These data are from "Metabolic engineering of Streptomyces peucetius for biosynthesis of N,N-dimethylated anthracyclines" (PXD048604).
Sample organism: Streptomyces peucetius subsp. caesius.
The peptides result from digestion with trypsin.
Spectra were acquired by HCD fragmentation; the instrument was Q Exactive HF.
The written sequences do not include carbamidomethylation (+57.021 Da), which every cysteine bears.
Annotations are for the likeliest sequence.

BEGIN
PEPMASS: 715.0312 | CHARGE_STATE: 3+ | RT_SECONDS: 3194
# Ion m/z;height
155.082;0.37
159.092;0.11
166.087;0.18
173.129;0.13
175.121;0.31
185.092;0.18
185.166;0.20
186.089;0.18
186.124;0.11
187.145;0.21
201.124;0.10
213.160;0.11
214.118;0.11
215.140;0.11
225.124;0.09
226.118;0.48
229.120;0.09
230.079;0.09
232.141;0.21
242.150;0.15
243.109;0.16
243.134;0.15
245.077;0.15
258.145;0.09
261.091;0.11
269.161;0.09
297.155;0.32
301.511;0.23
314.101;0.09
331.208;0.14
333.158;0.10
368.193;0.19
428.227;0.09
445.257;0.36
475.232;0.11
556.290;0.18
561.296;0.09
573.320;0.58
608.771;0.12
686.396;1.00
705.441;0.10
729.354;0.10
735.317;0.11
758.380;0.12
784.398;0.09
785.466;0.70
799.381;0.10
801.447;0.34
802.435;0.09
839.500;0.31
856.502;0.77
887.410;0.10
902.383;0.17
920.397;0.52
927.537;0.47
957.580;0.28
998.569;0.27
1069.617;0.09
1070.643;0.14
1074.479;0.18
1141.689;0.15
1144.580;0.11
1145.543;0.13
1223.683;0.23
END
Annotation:
175.121 → y1 +R
232.141 → y2 +G
331.208 → y3 +V
445.257 → y4 +N
573.320 → y5 +Q
686.396 → y6 +L
785.466 → y7 +V
856.502 → y8 +A
927.537 → y9 +A
998.569 → y10 +A
1069.617 → y11 +A
1223.683 → y13 +PG
475.232 → b5
735.317 → b7 +ME
920.397 → b9 +GQ
1074.479 → b11 +PG
428.227 → y4-NH3
556.290 → y5-NH3
902.383 → b9-H2O
155.082 → PG internal
185.166 → VL-CO internal
186.089 → GQ internal
186.124 → NV-CO internal
213.160 → VL internal
214.118 → NV internal
226.118 → QP internal
242.150 → LQ internal
243.109 → QN internal
261.091 → ME internal
297.155 → PGAA internal
333.158 → FGQ internal
368.193 → PGAAA internal
What it could be:
- AAFGQMEGQPGAAAAVLQNVGR	99%
Modifications: none
Error: +3.6 ppm
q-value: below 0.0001
From protein: DUF4191 domain-containing protein (OGH68_09685, A0ABY6I4H3)
Position in protein: 87-108
Organism: Streptomyces peucetius
Neutral mass: 2142.072 Da